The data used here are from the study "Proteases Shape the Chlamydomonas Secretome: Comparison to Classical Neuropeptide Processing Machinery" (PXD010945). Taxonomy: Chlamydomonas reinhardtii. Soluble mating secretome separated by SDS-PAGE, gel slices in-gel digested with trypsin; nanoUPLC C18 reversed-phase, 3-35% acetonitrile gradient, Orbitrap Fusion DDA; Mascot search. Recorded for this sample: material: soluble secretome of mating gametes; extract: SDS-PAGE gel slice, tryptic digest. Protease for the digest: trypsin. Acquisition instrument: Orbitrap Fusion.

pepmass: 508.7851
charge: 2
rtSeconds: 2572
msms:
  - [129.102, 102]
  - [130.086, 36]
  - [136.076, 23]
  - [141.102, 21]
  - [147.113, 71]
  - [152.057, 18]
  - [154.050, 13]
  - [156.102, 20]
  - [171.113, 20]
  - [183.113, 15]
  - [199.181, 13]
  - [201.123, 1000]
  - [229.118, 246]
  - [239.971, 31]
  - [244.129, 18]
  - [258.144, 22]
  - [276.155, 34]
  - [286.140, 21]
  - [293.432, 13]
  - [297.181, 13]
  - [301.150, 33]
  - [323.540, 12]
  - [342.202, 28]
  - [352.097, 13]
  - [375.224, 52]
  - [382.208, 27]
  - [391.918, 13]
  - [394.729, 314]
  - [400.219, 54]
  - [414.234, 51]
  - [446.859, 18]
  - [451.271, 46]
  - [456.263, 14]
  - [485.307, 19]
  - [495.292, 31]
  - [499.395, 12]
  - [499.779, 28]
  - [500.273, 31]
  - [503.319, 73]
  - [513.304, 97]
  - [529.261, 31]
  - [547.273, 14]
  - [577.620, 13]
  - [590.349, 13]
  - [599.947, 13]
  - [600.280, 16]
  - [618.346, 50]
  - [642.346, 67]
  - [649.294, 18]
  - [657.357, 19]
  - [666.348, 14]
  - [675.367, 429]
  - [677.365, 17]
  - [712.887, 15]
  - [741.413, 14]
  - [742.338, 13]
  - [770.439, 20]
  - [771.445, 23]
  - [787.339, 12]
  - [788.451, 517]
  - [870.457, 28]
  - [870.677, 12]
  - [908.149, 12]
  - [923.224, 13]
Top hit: DILGDKVEK
Chance of being right: 0.99
Precursor error: +0.7 ppm
Bond coverage: 8 of 8
Taxon: Chlamydomonas reinhardtii
Measured neutral mass: 1015.556 Da
Annotated peaks: 147.113 y1 | 276.155 y2 | 375.224 y3 | 503.319 y4 | 618.346 y5 | 675.367 y6 | 788.451 y7 | 394.729 y7^2 | 451.271 y8^2 | 229.118 b2 | 342.202 b3 | 642.346 b6 | 741.413 b7 | 870.457 b8 | 129.102 y1-H2O | 130.086 y1-NH3 | 258.144 y2-H2O | 485.307 y4-H2O | 657.357 y6-H2O | 770.439 y7-H2O | 201.123 a2 | 499.779 p-H2O^2 | 500.273 p-NH3^2 | 171.113 internal LG | 244.129 internal DK | 286.140 internal LGD | 301.150 internal GDK | 400.219 internal GDKV | 414.234 internal LGDK